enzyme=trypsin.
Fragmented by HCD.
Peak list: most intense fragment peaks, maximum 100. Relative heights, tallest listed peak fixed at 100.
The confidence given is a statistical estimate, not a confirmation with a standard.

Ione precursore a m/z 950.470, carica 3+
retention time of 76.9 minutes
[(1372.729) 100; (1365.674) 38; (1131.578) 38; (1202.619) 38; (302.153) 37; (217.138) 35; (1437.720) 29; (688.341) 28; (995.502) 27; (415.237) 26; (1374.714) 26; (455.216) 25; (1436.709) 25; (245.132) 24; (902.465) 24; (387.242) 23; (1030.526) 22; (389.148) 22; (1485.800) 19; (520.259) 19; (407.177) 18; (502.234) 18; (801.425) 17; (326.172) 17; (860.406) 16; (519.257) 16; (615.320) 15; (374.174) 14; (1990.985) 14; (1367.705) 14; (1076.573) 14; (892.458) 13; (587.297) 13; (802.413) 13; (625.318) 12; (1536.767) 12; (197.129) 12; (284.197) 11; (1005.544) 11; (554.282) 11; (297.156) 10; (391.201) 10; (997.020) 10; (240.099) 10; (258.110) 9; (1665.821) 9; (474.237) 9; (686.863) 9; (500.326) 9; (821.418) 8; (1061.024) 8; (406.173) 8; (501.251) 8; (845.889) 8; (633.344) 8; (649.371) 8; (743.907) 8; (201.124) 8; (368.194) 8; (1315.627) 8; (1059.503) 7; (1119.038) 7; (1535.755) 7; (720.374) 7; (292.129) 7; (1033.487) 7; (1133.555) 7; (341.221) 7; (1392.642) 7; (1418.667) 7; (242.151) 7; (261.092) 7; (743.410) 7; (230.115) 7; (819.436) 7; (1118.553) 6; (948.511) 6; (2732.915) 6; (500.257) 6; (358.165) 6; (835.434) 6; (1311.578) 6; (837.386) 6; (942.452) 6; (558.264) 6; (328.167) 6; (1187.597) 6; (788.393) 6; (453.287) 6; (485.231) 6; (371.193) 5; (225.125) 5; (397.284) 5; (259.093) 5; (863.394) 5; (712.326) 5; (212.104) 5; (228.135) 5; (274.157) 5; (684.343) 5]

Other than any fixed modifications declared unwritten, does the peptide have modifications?
No, none to report.

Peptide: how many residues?
Length: 25 residues.

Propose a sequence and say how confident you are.
IMEQLNMPVEEVAYATQTITSSTHR
Confidence: 0.99
Next best: none close

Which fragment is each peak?
- a2, 217.138
- b2, 245.132
- internal-PVE, 326.172
- internal-MPV, 328.167
- internal-VEE, 358.165
- internal-EQL, 371.193
- b3, 374.174
- internal-MEQ, 389.148
- internal-PVEE, 455.216
- a4, 474.237
- y4, 500.257
- b4, 502.234
- internal-PVEEV, 554.282
- y5, 587.297
- b5, 615.320
- internal-PVEEVA, 625.318
- y6, 688.341
- b6-NH3, 712.326
- y7, 801.425
- b7, 860.406
- y8, 902.465
- y18^2+, 995.502
- y9, 1030.526
- y19^2+, 1061.024
- y10, 1131.578
- y11, 1202.619
- y12, 1365.674
- y13, 1436.709
- y13 isotope, 1437.720
Looks chimeric with: LMGILPAQALATTVMVDR [z=2] - b3 302.153, b4 415.237, y4 520.259, y6 720.374, y7 821.418, y8 892.458, y9 1005.544, y10 1076.573, y13 1372.729